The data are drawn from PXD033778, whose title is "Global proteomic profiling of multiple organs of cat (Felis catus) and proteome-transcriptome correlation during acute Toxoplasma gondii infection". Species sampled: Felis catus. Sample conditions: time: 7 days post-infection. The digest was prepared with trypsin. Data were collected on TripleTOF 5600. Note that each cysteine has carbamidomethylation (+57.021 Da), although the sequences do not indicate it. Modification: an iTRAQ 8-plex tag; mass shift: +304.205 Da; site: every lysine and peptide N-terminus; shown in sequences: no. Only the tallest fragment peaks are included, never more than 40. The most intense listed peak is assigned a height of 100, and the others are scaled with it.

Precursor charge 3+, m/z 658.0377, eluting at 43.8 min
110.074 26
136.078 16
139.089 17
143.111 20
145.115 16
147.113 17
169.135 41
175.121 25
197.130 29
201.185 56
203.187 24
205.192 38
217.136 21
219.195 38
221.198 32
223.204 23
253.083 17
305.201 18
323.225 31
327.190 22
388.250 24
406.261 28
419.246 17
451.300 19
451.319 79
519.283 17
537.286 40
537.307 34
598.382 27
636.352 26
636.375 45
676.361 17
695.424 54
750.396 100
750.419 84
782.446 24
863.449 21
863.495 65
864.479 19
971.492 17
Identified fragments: 406.261 = b1, 451.319 = y1, 519.283 = b2-H2O, 537.307 = b2, 598.382 = y2, 636.375 = b3, 750.419 = b4, 863.495 = b5
Proposed peptide: TMVNLPVMSPFK
Conf.: secure
Mods: only the fixed ones; Formula: C76[13C]14H150N20[15N]2O22S2; Monoisotopic mass: 1971.1147 Da; Mass error: -11.9 ppm; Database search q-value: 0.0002; Protein's organism: Felis catus; Measured neutral mass: 1971.091 Da